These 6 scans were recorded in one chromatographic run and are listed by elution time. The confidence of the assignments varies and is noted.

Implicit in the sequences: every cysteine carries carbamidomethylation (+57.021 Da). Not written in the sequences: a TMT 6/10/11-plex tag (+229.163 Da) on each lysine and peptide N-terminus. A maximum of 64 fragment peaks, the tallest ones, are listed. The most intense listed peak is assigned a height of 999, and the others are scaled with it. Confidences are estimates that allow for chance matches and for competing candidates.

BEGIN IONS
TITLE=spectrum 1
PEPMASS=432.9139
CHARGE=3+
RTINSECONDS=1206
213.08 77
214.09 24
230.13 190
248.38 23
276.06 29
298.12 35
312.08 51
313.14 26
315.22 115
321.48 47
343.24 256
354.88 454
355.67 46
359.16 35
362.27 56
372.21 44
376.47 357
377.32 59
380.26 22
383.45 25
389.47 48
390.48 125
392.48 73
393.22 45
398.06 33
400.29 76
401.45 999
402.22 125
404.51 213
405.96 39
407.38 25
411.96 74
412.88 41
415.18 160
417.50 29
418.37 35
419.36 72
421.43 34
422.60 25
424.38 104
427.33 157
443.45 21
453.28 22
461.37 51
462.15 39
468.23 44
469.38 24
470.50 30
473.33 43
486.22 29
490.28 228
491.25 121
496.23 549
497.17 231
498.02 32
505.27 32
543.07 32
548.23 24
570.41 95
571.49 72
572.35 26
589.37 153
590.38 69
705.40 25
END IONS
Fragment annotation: 376.47 is y1+ +K | 490.28 is y2+ +N | 589.37 is y3+ +V | 401.45 is y5++ +PD | 496.23 is b2+ +EH | 354.88 is b4++ +PD | 404.51 is b5++ +V | 377.32 is y1+ isotope | 497.17 is b2+ isotope | 590.38 is y3+ isotope
Best candidate: EHPDVNK (prob. 0.45) / something else (prob. 0.55)

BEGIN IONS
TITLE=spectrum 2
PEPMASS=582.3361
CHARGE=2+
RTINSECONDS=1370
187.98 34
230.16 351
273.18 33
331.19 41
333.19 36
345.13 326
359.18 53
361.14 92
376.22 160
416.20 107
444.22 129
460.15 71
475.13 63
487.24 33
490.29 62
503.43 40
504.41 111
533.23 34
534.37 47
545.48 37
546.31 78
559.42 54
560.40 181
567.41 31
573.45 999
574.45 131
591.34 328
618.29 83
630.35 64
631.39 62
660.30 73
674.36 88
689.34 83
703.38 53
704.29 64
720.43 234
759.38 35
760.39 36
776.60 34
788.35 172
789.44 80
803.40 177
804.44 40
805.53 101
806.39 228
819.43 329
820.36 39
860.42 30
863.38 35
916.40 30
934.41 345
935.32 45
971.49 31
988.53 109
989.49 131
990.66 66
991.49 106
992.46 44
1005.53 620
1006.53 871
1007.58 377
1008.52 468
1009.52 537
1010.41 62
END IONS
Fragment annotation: 376.22 is y1+ +K | 534.37 is y3+ +SA | 591.34 is y4+ +G | 720.43 is y5+ +E | 361.14 is y5++ | 819.43 is y6+ +V | 345.13 is b1+ +D | 444.22 is b2+ +V | 630.35 is b4+ +EG | 788.35 is b6+ +SA | 359.18 is y1-NH3+ | 703.38 is y5-NH3+ | 416.20 is a2+ | 689.34 is a5+ | 760.39 is a6+ | 573.45 is parent-H2O++ | 789.44 is b6+ isotope | 820.36 is y6+ isotope
Best candidate: DVEGSAK (prob. 0.70) / something else (prob. 0.30)

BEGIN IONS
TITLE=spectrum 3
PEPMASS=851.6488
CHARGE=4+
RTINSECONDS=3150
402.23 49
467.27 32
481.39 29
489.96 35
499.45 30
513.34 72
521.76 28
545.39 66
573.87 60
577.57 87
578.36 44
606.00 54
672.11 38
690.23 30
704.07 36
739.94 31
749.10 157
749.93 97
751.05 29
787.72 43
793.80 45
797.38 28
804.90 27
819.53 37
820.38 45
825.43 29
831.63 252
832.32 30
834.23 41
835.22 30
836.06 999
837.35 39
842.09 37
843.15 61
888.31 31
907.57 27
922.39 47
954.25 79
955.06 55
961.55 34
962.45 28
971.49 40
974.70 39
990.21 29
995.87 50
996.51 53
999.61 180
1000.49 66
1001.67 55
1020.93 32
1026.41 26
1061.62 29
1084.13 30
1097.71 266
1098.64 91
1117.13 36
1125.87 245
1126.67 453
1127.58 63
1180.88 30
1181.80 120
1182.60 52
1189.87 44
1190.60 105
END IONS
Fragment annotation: no assignments
Best candidate: no reliable match

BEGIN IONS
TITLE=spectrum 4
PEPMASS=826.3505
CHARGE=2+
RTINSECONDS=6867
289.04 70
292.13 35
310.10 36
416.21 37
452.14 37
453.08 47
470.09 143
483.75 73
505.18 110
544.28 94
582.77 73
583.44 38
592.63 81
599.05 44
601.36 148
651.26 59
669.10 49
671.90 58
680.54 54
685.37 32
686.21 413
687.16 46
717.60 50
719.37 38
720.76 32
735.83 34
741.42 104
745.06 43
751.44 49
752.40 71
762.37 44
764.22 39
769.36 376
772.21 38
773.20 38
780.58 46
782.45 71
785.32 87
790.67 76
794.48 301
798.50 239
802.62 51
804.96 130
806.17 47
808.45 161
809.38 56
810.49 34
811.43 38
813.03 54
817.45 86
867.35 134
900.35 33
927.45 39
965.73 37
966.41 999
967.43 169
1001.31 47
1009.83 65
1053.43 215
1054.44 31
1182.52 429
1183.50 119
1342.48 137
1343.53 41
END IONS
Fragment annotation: no assignments
Best candidate: no peptide assigned

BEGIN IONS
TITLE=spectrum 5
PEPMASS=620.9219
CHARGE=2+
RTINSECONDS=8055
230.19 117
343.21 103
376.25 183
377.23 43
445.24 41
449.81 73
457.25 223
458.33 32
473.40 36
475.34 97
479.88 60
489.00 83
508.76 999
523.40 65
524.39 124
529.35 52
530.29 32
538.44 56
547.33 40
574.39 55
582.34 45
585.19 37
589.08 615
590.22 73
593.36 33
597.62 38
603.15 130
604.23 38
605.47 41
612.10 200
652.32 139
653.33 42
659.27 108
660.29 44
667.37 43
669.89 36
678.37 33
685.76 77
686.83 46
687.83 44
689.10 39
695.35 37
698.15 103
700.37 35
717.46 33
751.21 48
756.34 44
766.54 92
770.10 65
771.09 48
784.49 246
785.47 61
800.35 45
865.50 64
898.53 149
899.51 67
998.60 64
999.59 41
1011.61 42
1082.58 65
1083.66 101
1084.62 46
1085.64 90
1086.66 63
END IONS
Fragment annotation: 376.25 is y1+ +K | 475.34 is y2+ +V | 574.39 is y3+ +V | 784.49 is y5+ +PI | 898.53 is y6+ +N | 449.81 is y6++ | 343.21 is b1+ +L | 457.25 is b2+ +N | 667.37 is b4+ +PI | 766.54 is b5+ +V | 865.50 is b6+ +V | 612.10 is parent-H2O++ | 377.23 is y1+ isotope | 785.47 is y5+ isotope | 899.51 is y6+ isotope
Best candidate: LNPIVVK (prob. 0.90)
Protein match: Symplekin (Sympk, Q80X82) | Stretches of unproven order: P3-I4

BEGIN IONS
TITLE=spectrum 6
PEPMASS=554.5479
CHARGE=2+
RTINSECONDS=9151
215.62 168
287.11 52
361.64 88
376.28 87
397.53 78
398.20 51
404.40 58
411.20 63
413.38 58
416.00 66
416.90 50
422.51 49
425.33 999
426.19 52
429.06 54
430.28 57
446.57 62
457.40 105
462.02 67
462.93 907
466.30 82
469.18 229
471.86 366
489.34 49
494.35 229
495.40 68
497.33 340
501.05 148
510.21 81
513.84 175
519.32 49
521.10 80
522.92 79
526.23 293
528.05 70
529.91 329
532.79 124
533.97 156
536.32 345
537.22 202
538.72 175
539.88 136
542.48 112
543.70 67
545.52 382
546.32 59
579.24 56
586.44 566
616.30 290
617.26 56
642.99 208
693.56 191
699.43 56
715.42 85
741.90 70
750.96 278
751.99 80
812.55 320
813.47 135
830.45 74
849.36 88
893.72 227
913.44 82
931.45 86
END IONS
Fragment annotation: no assignments
Best candidate: unidentified

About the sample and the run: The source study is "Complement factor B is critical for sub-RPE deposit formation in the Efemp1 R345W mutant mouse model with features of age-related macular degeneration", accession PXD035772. Organism(s): Mus musculus. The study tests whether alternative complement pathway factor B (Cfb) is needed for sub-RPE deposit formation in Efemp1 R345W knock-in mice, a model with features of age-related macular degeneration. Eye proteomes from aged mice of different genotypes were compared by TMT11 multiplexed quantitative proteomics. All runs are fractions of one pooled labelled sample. Digestion enzyme: trypsin. MS2 spectra: CID, acquired on Orbitrap Fusion Lumos. Low-resolution MS/MS; allow 0.5 m/z on fragment masses.